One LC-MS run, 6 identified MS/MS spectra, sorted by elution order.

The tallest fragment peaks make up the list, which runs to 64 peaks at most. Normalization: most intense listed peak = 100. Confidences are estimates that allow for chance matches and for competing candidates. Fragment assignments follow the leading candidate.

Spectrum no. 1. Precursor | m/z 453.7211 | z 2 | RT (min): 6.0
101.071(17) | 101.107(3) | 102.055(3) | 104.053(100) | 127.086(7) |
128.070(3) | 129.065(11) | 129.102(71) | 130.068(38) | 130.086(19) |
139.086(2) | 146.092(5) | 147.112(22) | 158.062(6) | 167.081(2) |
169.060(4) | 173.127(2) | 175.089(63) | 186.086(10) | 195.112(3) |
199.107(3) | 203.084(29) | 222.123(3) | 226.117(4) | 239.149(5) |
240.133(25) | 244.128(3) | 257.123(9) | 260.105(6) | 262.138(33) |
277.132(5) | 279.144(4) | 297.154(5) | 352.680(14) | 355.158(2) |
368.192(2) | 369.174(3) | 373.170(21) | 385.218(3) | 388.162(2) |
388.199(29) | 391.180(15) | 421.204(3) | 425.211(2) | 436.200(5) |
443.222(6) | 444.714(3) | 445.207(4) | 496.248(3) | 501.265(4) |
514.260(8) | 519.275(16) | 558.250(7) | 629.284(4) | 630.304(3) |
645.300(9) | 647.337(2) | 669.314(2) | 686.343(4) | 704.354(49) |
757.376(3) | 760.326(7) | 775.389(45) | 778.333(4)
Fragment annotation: Imm-M = 104.05; y(1)-H2O = 129.10; a(2) = 175.09; y(6) = 704.35; y(7) = 775.39; y(2) = 262.14; b(2) = 203.08; y(7)++ = 388.20; y(1) = 147.11; y(3)-H2O = 373.17; y(1)-NH3 = 130.09; Imm-Q = 101.07; y(4) = 519.28; y(3) = 391.18; y(6)++ = 352.68; AG internal = 129.07; GQ internal = 186.09; b(6) = 645.30; AGQ internal = 257.12; b(7) = 760.33; GQKE internal = 443.22; b(3) = 260.11; precursor-NH3++ = 445.21; y(4)-H2O = 501.27; y(6)-H2O = 686.34; AGQK internal = 385.22; y(2)-H2O = 244.13; y(5)-NH3 = 630.30; y(7)-H2O = 757.38; Imm-E = 102.06; Imm-K = 101.11; precursor-H2O++ = 444.71; y(5) = 647.34; b(4) = 388.16
Ranked matches:
* MAGQKEDK (0.99)

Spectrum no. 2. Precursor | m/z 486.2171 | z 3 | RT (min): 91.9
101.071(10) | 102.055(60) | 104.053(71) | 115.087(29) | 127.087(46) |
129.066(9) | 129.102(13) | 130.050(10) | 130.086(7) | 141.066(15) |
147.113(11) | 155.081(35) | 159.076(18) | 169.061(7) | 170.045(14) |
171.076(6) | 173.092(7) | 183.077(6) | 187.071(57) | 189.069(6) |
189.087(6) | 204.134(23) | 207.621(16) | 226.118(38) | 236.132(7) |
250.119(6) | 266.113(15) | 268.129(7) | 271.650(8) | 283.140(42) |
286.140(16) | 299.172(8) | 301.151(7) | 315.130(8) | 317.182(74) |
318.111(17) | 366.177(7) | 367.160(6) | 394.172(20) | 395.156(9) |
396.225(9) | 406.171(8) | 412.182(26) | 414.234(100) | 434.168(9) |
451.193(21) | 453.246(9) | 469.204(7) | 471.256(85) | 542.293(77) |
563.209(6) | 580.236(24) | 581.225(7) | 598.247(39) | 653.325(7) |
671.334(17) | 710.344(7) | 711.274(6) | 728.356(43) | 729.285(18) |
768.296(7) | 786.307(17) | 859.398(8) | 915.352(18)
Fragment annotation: y(4) = 414.23; y(5) = 471.26; y(6) = 542.29; y(3) = 317.18; Imm-M = 104.05; a(1) = 102.06; b(2) = 187.07; GP-CO internal = 127.09; y(8) = 728.36; GPQ internal = 283.14; b(6) = 598.25; PQ internal = 226.12; GP internal = 155.08; b(4) = 412.18; b(6)-H2O = 580.24; y(2) = 204.13; b(5)-H2O = 451.19; b(4)-H2O = 394.17; b(9) = 915.35; a(2) = 159.08; b(7) = 729.29; y(7) = 671.33; GEM internal = 318.11; b(8) = 786.31; y(4)++ = 207.62; b(3)-H2O = 266.11; y(1)-H2O = 129.10; y(1) = 147.11; Imm-Q = 101.07; y(4)-H2O = 396.23; b(4)-NH3 = 395.16; AG internal = 129.07; y(3)-H2O = 299.17; y(9) = 859.40; y(6)++ = 271.65; QGE internal = 315.13; b(8)-H2O = 768.30; y(8)-H2O = 710.34; b(5) = 469.20; y(5)++ = 236.13; b(2)-H2O = 169.06; GPP(ox) internal = 268.13; y(7)-H2O = 653.33; y(1)-NH3 = 130.09; b(6)-NH3 = 581.23; MG internal = 189.07; P(ox)G internal = 171.08; b(7)-H2O = 711.27
Ranked matches:
* EGPQGEMGEAGPP(ox)GK (0.99)

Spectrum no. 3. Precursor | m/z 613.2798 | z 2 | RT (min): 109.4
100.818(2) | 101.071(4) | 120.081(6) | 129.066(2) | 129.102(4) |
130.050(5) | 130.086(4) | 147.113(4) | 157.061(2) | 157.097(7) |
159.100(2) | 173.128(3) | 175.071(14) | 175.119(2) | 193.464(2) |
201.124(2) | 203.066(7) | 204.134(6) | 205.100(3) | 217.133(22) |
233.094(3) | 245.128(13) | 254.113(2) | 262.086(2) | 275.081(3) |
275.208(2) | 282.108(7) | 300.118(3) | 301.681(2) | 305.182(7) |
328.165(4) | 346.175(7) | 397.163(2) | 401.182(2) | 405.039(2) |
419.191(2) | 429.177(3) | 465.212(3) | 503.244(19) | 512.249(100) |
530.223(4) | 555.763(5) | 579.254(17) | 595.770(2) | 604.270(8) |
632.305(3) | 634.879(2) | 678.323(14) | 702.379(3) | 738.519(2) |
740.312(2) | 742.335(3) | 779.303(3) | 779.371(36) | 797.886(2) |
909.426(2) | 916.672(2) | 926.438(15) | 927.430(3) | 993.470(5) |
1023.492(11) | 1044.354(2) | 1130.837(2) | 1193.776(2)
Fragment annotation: y(9)++ = 512.25; y(7) = 779.37; PF-CO internal = 217.13; y(9)-H2O++ = 503.24; y(5) = 579.25; y(8) = 926.44; a(2) = 175.07; y(6) = 678.32; PF internal = 245.13; y(9) = 1023.49; precursor-H2O++ = 604.27; PFT internal = 346.18; b(2) = 203.07; b(3)-H2O = 282.11; y(3) = 305.18; Imm-F = 120.08; y(2) = 204.13; y(10)++ = 555.76; y(1)-NH3 = 130.09; y(1) = 147.11; b(5)-H2O = 530.22; y(1)-H2O = 129.10; PFT-H2O internal = 328.17; y(4) = 465.21; TV-CO internal = 173.13; NC(cam) internal = 275.08; b(3) = 300.12; b(4)-H2O = 429.18; C(cam)T internal = 262.09; TV internal = 201.12
Ranked matches:
* DSPFTVNC(cam)TGK (0.99)

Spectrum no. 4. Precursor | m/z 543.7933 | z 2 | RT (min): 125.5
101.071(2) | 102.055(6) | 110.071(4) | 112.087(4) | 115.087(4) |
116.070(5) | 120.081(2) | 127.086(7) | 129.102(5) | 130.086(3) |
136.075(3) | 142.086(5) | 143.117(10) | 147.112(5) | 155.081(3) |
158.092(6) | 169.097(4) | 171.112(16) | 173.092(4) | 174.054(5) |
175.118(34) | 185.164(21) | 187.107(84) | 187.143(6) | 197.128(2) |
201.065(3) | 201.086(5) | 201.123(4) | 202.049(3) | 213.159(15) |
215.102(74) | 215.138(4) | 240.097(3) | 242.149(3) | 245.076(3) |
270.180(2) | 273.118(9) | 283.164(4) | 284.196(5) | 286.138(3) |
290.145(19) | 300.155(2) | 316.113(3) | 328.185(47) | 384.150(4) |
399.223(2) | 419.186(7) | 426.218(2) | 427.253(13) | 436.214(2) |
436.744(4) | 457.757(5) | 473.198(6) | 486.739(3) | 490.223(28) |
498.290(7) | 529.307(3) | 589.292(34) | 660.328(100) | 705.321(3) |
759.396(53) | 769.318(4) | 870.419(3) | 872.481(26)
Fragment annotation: y(6) = 660.33; a(2) = 187.11; b(2) = 215.10; y(7) = 759.40; b(3) = 328.19; y(5) = 589.29; y(1) = 175.12; y(4) = 490.22; y(8) = 872.48; VL-CO internal = 185.16; y(2) = 290.15; VA internal = 171.11; VL internal = 213.16; b(4) = 427.25; VA-CO internal = 143.12; y(2)-NH3 = 273.12; y(3) = 419.19; b(5) = 498.29; y(1)-NH3 = 158.09; y(4)-NH3 = 473.20; Imm-E = 102.06; AE internal = 201.09; LVA internal = 284.20; Imm-R-NH3 = 112.09; AE-CO internal = 173.09; y(8)++ = 436.74; AVA internal = 242.15; AED internal = 316.11; ED internal = 245.08; VAE internal = 300.16; VAV internal = 270.18
Ranked matches:
* DVLVAVAEDR (0.99)

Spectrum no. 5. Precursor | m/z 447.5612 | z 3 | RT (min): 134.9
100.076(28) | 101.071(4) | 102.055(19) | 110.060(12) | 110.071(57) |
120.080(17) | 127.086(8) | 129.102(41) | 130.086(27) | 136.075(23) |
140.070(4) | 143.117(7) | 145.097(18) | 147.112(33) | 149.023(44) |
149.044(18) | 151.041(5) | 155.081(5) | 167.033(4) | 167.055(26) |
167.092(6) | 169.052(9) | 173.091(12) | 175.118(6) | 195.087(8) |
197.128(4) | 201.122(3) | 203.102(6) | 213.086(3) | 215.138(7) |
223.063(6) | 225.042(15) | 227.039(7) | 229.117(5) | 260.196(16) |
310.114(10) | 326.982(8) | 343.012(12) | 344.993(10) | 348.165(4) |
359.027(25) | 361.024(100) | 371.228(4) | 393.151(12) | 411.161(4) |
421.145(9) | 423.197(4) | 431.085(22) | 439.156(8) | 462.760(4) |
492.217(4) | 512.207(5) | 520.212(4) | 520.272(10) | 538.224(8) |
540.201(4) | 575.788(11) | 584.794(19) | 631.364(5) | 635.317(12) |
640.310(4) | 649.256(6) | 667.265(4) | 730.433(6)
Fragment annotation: Imm-H = 110.07; y(1)-H2O = 129.10; y(1) = 147.11; y(1)-NH3 = 130.09; Imm-E = 102.06; y(10)++ = 584.79; a(2) = 145.10; y(2) = 260.20; y(11)++ = 635.32; b(2) = 173.09; y(10)-H2O++ = 575.79; DGH internal = 310.11; y(9)++ = 520.27; EDGH internal = 439.16; y(6) = 730.43; y(5) = 631.36; b(2)-H2O = 155.08; y(8)++ = 462.76; y(3)-H2O = 371.23; GHVE internal = 423.20
Ranked matches:
* ATEDGHVEIELK (0.99)

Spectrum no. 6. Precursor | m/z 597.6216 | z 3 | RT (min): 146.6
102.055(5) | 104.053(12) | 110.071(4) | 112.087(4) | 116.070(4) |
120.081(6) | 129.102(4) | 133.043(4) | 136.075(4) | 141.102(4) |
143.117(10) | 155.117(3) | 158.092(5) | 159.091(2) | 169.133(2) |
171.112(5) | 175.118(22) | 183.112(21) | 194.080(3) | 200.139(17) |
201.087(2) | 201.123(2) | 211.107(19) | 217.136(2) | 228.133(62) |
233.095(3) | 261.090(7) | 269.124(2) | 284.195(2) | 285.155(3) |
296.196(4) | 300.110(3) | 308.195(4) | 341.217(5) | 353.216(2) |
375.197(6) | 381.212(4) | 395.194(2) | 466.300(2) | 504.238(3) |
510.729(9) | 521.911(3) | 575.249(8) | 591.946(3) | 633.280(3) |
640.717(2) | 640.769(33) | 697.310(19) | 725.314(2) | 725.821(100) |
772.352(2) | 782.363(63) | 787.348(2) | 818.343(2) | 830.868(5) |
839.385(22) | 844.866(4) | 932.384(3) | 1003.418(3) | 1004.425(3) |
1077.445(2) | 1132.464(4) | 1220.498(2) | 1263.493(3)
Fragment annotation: y(12)++ = 725.82; y(13)++ = 782.36; b(2) = 228.13; y(10)++ = 640.77; y(14)++ = 839.39; y(1) = 175.12; y(11)++ = 697.31; b(2)-NH3 = 211.11; a(2) = 200.14; Imm-M = 104.05; IG-CO internal = 143.12; y(8)++ = 510.73; y(9)++ = 575.25; ME internal = 261.09; y(3) = 375.20; IG internal = 171.11; y(1)-NH3 = 158.09; Imm-E = 102.06; b(3) = 341.22; y(14)-NH3++ = 830.87; b(4)-NH3 = 381.21; Imm-C(cam) = 133.04; y(9)-NH3 = 1132.46; Imm-R-NH3 = 112.09; NIG internal = 285.16; y(10)-NH3 = 1263.49; ME-CO internal = 233.10; y(8)-NH3 13C = 1004.43; y(7)-NH3 = 932.38; y(13)+++ = 521.91; y(8)-NH3 = 1003.42; y(5) = 633.28; y(4) = 504.24; precursor-NH3+++ = 591.95; EA internal = 201.09; IGL internal = 284.20; y(6)-NH3 = 772.35; y(6)++ = 395.19
Ranked matches:
* LNIGLMEAC(cam)REEAER (0.99)

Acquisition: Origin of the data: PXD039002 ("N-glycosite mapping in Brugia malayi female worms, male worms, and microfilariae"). Material from Brugia malayi was analysed. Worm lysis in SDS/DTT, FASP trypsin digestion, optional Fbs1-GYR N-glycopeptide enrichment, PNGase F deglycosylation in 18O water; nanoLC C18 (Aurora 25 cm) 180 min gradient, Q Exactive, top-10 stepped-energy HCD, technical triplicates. Sample conditions: material: whole worms; time: adult male; treatment: PNGase F deglycosylation in 18O water; extract: total tryptic peptides (no enrichment). Cleaved with trypsin. Source instrument: Q Exactive.